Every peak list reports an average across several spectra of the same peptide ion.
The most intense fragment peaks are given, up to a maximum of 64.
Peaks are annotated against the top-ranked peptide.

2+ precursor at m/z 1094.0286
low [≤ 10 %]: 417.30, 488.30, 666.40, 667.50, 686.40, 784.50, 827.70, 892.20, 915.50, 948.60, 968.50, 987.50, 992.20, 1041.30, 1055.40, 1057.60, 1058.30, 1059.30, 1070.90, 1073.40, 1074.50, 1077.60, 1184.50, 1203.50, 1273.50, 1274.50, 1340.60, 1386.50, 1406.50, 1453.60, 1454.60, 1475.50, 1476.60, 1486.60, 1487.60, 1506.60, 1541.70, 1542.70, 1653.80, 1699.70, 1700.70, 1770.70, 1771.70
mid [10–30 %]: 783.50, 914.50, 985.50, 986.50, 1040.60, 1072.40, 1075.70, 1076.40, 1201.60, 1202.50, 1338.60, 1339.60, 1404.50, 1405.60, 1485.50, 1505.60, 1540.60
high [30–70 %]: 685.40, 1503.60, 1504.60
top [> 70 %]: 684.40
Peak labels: 684.40 -> y(7), 1503.60 -> b(14), 1504.60 -> b(14) M+1, 685.40 -> y(7) M+1, 1338.60 -> y(13), 783.50 -> y(8), 1202.50 -> b(11), 1201.60 -> y(12), 986.50 -> b(9), 985.50 -> y(10), 1404.50 -> b(13), 1339.60 -> y(13) M+1, 1485.50 -> b(14)-H2O, 914.50 -> y(9), 1405.60 -> b(13) M+1, 1540.60 -> y(15), 1486.60 -> b(14)-H2O M+1, 1273.50 -> b(12), 1203.50 -> b(11) M+1, 1541.70 -> y(15) M+1, 987.50 -> b(9) M+1, 1453.60 -> y(14), 784.50 -> y(8) M+1, 488.30 -> y(5), 992.20 -> y(19)++, 1274.50 -> b(12) M+1, 915.50 -> y(9) M+1, 1699.70 -> b(16), 1454.60 -> y(14) M+1, 417.30 -> y(4), 1700.70 -> b(16) M+1, 1770.70 -> b(17), 1386.50 -> b(13)-H2O, 1771.70 -> b(17) M+1, 948.60 -> y(18)++, 666.40 -> y(7)-H2O, 1653.80 -> y(16), 1055.40 -> b(10)-H2O
ID: GFSLELSDHSEAMVPVAGQGR
Confidence in the match: 0.99
Mods: none
Molecular formula: C93H147N27O32S
Calculated mass: 2186.0426 Da
Explained intensity: 76%
Cleavages seen: 13 of 20
Residues the ladder does not order: G1-F2, L4-E5, S10-E11, P15-V16, G18-R21

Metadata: Taxon: Rattus norvegicus. Fragmentation by CID. MS2 resolution: low (0.5 m/z tolerance).